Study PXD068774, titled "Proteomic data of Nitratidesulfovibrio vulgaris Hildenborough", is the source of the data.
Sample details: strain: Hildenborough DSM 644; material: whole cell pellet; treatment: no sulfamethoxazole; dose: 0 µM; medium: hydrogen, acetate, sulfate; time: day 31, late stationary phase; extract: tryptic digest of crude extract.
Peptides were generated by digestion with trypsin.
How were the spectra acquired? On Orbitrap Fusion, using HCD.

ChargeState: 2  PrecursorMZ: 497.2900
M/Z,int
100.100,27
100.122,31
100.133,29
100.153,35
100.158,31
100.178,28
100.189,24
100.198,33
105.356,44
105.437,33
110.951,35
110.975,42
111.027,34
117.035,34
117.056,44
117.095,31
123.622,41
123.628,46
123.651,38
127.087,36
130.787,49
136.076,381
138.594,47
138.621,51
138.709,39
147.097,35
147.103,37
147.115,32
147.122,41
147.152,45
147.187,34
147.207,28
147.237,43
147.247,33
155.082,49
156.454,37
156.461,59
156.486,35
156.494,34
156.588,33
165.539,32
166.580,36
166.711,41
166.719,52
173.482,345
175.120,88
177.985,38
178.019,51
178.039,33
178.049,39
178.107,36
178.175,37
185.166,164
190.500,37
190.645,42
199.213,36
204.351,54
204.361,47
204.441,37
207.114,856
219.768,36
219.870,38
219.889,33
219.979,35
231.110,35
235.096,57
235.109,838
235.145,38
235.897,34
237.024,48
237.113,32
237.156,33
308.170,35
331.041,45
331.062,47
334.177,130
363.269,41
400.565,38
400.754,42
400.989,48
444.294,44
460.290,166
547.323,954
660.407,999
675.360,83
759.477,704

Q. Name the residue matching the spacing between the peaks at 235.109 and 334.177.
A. The two peaks differ by 99.068; this matches valine (V), residue mass 99.068.

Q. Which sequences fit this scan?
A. AYVISATIR
Match confidence: high

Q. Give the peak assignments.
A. 175.120: y1+ | 460.290: y4+ | 547.323: y5+ | 660.407: y6+ | 759.477: y7+ | 235.109: b2+ | 334.177: b3+ | 207.114: a2+ | 136.076: Imm-Y

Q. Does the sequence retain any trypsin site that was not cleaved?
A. No missed cleavages.

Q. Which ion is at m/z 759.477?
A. Ion y7+ is the peak at m/z 759.477: the last 7 residues (VISATIR), charge 1+.